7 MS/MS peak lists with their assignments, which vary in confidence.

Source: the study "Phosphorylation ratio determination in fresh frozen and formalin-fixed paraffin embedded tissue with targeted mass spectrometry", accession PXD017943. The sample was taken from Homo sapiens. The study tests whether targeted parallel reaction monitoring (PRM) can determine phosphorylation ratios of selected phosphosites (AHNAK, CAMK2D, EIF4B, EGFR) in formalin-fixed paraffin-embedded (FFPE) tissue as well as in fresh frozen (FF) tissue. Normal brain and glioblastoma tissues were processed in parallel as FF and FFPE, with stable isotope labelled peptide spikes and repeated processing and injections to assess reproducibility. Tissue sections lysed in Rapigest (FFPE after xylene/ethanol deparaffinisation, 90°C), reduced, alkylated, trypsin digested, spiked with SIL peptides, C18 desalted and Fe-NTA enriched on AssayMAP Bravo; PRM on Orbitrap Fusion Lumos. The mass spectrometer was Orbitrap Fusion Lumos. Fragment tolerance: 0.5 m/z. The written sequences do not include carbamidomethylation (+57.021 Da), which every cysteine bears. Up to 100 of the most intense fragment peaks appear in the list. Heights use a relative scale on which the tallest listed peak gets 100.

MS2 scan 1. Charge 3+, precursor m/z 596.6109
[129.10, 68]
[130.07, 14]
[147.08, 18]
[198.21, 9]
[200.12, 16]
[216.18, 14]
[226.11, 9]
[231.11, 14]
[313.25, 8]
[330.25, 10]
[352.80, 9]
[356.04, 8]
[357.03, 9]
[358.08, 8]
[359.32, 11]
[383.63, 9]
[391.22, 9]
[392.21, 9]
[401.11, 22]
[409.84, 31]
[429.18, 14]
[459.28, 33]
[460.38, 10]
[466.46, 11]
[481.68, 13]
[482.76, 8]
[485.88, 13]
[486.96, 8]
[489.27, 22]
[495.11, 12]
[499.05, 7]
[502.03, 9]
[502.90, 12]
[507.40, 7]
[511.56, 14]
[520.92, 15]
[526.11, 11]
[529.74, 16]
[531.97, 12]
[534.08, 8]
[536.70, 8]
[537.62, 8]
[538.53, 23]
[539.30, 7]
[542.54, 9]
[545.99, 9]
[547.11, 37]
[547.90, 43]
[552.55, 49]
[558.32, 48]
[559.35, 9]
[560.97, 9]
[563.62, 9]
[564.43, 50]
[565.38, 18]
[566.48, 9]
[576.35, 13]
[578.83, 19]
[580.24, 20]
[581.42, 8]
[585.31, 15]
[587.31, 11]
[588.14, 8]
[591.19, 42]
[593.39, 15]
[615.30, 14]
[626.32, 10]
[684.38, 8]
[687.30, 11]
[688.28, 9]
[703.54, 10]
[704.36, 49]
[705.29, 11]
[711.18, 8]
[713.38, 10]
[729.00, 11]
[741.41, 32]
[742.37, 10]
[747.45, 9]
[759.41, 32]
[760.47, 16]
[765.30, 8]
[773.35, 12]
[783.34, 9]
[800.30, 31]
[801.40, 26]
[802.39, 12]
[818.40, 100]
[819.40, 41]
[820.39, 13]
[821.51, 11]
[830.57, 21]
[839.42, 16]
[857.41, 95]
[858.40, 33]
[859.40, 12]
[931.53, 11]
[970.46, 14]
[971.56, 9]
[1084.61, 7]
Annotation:
818.40 b8
857.41 y8
129.10 y1-H2O
564.43 precursor-H3PO4^3
704.36 b7
819.40 b8 iso1
459.28 y4
858.40 y8 iso1
800.30 y7
409.84 b8^2
538.53 b11^2
489.27 b5
830.57 y16^2
147.08 y1
429.18 y8^2
970.46 y9
615.30 y6-H3PO4
216.18 b2
576.35 b6
485.88 y9^2 or b10-H2O^2
931.53 b9
687.30 b7-NH3 or y14-H3PO4^2
466.46 b9^2
705.29 b7 iso1
460.38 y4 iso1
713.38 y6
626.32 y5
971.56 y9 iso1
352.80 b7^2
783.34 y7-NH3
1084.61 y10
Suggested sequence: KSTGDSQNLGSSS[Phospho]PSKK
Confidence: 75%
Other candidates: KSTGDSQNLGSSSPS[Phospho]KK - 15%; KSTGDSQNLGSS[Phospho]SPSKK - 10%
The doubt is over which residue is modified.

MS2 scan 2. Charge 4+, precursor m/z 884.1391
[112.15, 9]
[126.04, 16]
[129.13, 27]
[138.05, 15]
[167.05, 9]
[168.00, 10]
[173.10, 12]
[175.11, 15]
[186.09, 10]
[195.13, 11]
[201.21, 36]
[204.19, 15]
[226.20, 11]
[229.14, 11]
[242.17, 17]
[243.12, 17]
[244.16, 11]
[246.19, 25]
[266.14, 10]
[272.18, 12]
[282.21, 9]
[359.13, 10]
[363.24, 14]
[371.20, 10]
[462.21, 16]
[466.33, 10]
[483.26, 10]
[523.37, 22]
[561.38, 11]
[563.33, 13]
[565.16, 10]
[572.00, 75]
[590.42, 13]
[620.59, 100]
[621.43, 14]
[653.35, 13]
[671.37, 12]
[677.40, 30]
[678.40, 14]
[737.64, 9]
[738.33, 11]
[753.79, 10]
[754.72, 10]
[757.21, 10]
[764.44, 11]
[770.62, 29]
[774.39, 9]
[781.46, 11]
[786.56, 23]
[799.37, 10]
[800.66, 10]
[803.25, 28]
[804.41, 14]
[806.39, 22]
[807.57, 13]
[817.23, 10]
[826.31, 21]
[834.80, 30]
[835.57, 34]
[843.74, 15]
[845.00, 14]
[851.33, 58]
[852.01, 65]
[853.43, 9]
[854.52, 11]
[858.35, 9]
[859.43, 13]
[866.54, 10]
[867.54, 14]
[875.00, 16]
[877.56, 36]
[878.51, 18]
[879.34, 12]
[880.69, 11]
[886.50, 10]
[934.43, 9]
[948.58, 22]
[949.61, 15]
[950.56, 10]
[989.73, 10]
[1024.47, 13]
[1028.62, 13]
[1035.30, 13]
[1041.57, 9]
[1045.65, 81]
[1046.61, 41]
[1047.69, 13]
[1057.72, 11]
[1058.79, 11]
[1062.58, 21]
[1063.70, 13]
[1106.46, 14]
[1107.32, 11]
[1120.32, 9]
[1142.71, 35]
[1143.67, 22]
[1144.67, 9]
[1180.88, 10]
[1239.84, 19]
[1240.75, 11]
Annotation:
620.59 y12^2
1045.65 y10
572.00 y11^2
1046.61 y10 iso1
877.56 y8
201.21 a2
1142.71 y11
677.40 y6
948.58 y9
1143.67 y11 iso1
806.39 y7
1062.58 y20^2
1239.84 y12
878.51 y8 iso1
175.11 y1
678.40 y6 iso1
807.57 y7 iso1
1028.62 y10-NH3
590.42 y5
671.37 b6
1240.75 y12 iso1
229.14 b2
781.46 b7-H2O
799.37 b7
1120.32 y21^2
282.21 b3-H2O
1041.57 b9
Suggested sequence: EVAENQQNQSS[Phospho]DPEEEKGSQPPPAAESQSSLR
Confidence: 50%
Other candidates: EVAENQQNQS[Phospho]SDPEEEKGSQPPPAAESQSSLR - 50%
The doubt is over which residue is modified.

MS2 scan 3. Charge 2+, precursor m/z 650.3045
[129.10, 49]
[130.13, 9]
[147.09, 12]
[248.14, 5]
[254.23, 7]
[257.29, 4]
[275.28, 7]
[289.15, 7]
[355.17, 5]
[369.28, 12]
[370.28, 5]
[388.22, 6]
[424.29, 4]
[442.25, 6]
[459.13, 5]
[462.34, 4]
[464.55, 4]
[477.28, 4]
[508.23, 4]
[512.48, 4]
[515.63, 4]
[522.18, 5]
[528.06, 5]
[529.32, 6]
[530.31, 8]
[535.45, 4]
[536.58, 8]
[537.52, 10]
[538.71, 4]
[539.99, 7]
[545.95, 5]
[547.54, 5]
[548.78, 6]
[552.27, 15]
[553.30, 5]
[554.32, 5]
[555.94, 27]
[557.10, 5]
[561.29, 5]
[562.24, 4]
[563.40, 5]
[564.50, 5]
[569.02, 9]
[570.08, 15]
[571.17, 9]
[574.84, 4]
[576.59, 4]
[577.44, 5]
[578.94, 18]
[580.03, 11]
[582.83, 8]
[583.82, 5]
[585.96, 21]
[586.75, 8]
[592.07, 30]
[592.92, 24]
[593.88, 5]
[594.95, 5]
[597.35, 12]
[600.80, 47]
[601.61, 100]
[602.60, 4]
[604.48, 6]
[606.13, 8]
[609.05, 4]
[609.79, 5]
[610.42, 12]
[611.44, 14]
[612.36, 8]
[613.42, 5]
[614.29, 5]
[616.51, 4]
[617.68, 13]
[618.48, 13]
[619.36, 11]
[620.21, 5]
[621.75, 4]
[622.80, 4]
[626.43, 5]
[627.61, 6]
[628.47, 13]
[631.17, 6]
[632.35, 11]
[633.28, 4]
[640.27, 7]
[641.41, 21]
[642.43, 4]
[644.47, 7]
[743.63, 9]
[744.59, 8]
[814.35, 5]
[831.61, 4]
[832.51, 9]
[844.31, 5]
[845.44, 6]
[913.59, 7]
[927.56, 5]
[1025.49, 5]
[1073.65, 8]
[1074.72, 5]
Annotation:
601.61 precursor-H3PO4^2
129.10 y1-H2O
641.41 precursor-H2O^2
147.09 y1
537.52 y9-H3PO4^2
743.63 y6
1073.65 y9-H3PO4
289.15 b2
275.28 y2
913.59 y8-H3PO4
388.22 y3
927.56 b8-H3PO4
1074.72 y9-H3PO4 iso1
459.13 b4-H3PO4
1025.49 b8
814.35 b7-H3PO4
257.29 y2-H2O
Suggested sequence: KCS[Phospho]TPEEIKK
Confidence: 80%
Other candidates: KCST[Phospho]PEEIKK - 20%
The doubt is over which residue is modified.

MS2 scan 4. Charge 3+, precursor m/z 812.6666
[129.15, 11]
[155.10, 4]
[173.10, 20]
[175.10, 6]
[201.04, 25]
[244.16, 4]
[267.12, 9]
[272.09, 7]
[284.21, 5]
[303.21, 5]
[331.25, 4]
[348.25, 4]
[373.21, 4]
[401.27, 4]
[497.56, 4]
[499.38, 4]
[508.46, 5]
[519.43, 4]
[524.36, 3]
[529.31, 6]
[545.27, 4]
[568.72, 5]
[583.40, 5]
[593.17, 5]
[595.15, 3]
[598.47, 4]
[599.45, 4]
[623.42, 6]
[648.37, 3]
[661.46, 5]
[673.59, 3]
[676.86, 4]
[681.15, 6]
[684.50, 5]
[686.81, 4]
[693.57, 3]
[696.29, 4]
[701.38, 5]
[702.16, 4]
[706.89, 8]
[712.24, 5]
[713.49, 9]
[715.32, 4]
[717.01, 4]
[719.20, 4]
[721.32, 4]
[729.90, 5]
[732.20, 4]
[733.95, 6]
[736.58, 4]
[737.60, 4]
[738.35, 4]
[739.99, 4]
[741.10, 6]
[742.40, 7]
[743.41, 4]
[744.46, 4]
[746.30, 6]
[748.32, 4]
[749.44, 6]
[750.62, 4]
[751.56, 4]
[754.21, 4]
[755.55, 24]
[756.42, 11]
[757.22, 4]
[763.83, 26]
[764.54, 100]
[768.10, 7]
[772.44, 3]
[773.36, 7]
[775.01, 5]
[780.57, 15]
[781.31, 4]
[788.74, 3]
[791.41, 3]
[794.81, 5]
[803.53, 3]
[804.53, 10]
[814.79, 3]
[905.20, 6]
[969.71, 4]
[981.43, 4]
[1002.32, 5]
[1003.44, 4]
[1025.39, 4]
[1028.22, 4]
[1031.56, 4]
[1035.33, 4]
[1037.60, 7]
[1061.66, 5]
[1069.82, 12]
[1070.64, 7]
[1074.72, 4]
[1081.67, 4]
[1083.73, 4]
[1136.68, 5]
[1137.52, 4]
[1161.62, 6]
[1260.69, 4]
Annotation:
201.04 b2
173.10 a2
1069.82 y19-H3PO4^2
129.15 y1-H2O
267.12 y2-NH3
713.49 y19-H3PO4^3
773.36 b7
272.09 b3
284.21 y2
401.27 b4
738.35 y6
Suggested sequence: AEAEENEKETAVS[Phospho]TEDDSHHK
Confidence: 60%
Other candidates: AEAEENEKETAVST[Phospho]EDDSHHK - 35%
The doubt is over which residue is modified.

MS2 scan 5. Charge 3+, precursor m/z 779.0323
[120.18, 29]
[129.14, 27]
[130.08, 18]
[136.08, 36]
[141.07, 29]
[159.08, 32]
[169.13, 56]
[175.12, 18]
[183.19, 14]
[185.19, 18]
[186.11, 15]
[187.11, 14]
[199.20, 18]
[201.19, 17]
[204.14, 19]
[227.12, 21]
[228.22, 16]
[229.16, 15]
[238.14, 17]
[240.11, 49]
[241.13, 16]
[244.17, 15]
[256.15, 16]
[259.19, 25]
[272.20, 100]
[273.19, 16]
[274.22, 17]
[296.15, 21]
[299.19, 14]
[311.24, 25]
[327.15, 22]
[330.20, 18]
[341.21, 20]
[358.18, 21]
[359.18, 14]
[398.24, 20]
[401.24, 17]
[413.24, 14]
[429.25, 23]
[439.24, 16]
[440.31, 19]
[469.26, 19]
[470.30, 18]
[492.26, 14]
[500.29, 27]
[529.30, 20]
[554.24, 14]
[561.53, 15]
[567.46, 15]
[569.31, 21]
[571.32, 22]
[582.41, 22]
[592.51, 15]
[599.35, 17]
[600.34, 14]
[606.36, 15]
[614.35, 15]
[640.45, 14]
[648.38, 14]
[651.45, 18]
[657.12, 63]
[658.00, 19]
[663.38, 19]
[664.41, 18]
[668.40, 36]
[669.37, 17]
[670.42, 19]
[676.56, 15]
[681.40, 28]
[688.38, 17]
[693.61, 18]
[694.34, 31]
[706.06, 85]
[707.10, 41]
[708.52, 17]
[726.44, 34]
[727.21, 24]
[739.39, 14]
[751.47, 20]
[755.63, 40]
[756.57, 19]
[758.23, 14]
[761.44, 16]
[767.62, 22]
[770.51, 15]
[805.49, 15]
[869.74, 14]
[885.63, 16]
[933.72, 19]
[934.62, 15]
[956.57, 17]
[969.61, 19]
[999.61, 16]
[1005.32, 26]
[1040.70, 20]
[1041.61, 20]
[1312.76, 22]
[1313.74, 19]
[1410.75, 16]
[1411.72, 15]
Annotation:
272.20 y2
706.06 y11^2
657.12 y10^2 or y11-H3PO4^2
755.63 y12^2 or y20^3
726.44 y19^3
694.34 y18^3
141.07 b2-H2O
1005.32 y17^2
327.15 b4
582.41 y5-H3PO4
1040.70 y18^2
341.21 y3-H3PO4
398.24 b5
469.26 b6 or y4-H3PO4
969.61 y16^2
175.12 y1
238.14 b3-H2O
1410.75 y11
439.24 y3
256.15 b3
567.46 y4 or b12-H2O^2
1411.72 y11 iso1
869.74 y14^2
Suggested sequence: ASPAAAEEVVPEWASCLKS[Phospho]PR
Confidence: 65%
Other candidates: ASPAAAEEVVPEWAS[Phospho]CLKSPR - 35%
The doubt is over which residue is modified.

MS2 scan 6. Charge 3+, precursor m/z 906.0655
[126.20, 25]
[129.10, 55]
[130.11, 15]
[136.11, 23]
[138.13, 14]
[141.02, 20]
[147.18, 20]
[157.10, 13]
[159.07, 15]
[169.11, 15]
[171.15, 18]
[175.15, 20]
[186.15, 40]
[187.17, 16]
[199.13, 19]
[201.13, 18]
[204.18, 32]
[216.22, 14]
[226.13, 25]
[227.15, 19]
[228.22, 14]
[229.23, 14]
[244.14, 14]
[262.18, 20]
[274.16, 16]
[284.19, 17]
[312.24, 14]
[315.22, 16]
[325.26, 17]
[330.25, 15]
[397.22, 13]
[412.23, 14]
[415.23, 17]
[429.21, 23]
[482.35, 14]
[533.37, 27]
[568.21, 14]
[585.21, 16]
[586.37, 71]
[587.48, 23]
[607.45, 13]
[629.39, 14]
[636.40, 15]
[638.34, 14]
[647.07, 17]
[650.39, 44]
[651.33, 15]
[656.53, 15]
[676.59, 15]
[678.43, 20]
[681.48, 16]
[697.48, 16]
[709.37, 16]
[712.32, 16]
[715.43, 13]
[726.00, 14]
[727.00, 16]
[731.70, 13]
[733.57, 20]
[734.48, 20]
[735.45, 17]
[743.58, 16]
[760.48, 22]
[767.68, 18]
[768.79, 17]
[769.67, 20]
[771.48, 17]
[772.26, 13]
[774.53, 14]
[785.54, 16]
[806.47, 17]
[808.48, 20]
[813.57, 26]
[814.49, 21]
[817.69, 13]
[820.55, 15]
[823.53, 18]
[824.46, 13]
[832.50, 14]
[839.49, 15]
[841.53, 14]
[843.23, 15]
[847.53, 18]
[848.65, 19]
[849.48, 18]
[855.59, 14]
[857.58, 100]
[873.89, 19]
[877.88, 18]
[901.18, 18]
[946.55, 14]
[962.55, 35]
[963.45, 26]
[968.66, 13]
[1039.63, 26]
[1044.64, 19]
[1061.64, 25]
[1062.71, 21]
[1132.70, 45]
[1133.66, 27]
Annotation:
586.37 y5
129.10 y1-H2O
1132.70 y10
962.55 y8
1133.66 y10 iso1
963.45 y8 iso1
1039.63 b9
1061.64 y9
587.48 y5 iso1
1062.71 y9 iso1
733.57 y6
262.18 y2
147.18 y1
175.15 b2
873.89 precursor-H3PO4^3
847.53 y7
743.58 b14^2
656.53 b12^2
839.49 y16^2
715.43 b7-H3PO4 or y6-H2O
Suggested sequence: SSAEDRS[Phospho]PENTGSSVAVDNFPQVDK
Confidence: 85%

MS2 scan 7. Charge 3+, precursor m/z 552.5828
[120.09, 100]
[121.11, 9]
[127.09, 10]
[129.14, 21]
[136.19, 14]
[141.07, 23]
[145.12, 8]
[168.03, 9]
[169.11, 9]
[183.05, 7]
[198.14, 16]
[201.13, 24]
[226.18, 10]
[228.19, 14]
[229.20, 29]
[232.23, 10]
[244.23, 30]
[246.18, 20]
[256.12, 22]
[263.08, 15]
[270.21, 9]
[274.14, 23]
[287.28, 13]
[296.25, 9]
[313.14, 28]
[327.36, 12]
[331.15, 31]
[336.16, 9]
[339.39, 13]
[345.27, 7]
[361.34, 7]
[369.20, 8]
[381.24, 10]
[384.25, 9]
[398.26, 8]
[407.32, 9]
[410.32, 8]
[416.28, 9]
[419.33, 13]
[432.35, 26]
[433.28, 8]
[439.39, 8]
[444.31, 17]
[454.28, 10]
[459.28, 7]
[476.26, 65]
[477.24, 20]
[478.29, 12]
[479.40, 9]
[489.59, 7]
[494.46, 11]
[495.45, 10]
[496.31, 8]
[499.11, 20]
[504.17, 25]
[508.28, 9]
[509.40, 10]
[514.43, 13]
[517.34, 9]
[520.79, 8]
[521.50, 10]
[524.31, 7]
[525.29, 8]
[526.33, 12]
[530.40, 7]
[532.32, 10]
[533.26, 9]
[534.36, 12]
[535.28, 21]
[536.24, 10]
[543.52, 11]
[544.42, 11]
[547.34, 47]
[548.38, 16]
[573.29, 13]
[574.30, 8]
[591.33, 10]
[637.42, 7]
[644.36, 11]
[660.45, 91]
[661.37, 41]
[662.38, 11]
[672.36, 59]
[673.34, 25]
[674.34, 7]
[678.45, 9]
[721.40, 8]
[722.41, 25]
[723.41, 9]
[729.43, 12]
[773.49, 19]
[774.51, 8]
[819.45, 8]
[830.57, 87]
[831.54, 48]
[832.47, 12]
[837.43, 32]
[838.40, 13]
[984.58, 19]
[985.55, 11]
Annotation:
660.45 y6
830.57 y8
476.26 y4
672.36 b6
831.54 y8 iso1
547.34 y5
661.37 y6 iso1
673.34 b6 iso1
129.14 y1-H2O
477.24 y4 iso1
984.58 y10
444.31 y9^2
548.38 y5 iso1
985.55 y10 iso1
521.50 y11^2
361.34 b3
459.28 y4-NH3
530.40 y5-NH3
Suggested sequence: LSCS[Phospho]SGPGLGLAEEAK
Confidence: 40%
Other candidates: LSCSS[Phospho]GPGLGLAEEAK - 30%; LS[Phospho]CSSGPGLGLAEEAK - 25%
The doubt is over which residue is modified.